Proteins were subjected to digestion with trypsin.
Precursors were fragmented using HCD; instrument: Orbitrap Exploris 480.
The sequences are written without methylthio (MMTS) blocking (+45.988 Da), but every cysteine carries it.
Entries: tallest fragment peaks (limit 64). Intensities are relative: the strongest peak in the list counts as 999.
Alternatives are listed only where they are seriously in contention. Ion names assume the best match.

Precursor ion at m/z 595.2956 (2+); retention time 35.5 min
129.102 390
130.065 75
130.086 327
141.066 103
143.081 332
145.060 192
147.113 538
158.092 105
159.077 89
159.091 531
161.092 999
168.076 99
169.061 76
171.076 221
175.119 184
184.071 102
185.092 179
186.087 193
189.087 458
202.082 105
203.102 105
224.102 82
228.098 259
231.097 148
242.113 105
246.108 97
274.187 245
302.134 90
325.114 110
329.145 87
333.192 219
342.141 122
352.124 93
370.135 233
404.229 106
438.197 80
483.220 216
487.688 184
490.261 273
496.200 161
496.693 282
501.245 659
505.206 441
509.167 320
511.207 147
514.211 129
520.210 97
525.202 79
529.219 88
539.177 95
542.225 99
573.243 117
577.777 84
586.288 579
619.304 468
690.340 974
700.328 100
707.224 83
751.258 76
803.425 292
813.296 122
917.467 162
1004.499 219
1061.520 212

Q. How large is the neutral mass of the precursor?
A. Mass (neutral) 1188.577 Da, computed as (m/z − 1.00728) × 2.

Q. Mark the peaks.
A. 175.119 -> y1; 274.187 -> y2; 490.261 -> y4; 619.304 -> y5; 690.340 -> y6; 803.425 -> y7; 917.467 -> y8; 1004.499 -> y9; 1061.520 -> y10; 186.087 -> b2; 700.328 -> b7; 168.076 -> b2-H2O; 169.061 -> b2-NH3; 370.135 -> b4-NH3; 483.220 -> b5-NH3; 158.092 -> a2; 586.288 -> precursor-H2O²⁺

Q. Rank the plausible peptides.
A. QGSNLAESEVR [0.99]